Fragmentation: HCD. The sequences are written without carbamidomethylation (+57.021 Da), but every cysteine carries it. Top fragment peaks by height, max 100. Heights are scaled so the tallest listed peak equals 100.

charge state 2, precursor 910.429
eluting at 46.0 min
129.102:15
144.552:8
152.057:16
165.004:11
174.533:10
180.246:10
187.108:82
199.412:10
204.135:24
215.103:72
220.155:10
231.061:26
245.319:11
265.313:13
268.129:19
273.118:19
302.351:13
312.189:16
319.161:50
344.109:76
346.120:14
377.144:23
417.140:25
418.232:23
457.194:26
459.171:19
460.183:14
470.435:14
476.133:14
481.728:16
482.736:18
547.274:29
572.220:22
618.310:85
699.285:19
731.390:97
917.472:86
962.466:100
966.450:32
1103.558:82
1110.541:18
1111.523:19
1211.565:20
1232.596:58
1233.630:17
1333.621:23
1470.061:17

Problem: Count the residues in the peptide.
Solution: Residue count: 16.

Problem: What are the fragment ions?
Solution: {"731.390": "y7", "917.472": "y8", "618.310": "y6", "187.108": "a2", "1103.558": "y9", "215.103": "b2", "1232.596": "y10", "319.161": "y3", "547.274": "y5", "204.135": "y2", "418.232": "y4", "273.118": "TGN internal", "699.285": "b7-H2O", "129.102": "y1-H2O"}

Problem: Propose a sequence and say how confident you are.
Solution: DVTGNTEWWLAEVN(deam)GK, 99%

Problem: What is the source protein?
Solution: Dynamin-binding protein (DNMBP, Q6XZF7), residues 1547 to 1562.